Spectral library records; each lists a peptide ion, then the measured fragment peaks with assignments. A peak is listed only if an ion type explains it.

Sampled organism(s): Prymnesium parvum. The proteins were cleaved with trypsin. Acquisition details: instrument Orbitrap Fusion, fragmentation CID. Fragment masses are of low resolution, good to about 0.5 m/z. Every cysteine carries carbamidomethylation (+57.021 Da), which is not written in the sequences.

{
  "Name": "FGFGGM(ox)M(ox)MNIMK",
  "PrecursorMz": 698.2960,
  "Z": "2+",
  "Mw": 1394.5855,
  "mzs": [205.03,260.13,278.18,352.21,381.24,391.14,505.26,596.72,613.21,636.23,783.30,987.37,988.30,1044.46,1101.45,1118.61],
  "intensities": [9,13,46,18,8,16,26,100,9,12,8,19,20,32,7,19],
  "label": ["b2","y2-H2O","y2","b3","a4","b4-H2O or y3","y4","y10^2","b6","y5","y6","y8 or b9-H2O","b9-NH3","y9","b10-NH3","b10"]
}
Confidence: good, 90%
Other candidates: FGFGGM(ox)MM(ox)NIMK (speculative, 5%)

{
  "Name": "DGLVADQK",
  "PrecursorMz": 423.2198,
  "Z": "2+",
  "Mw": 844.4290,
  "mzs": [129.13,147.14,173.10,231.10,258.09,275.20,286.22,367.18,385.21,390.26,414.37,456.22,461.25,560.29,571.24,673.38,699.40],
  "intensities": [9,10,5,7,8,7,34,7,35,9,100,6,50,55,5,6,6],
  "label": ["y1-H2O","y1","b2","y4^2","a3 or y2-NH3","y2","b3","b4-H2O","b4","y3","p-H2O^2","b5","y4","y5","b6","y6","b7"]
}
Confidence: firm, 99%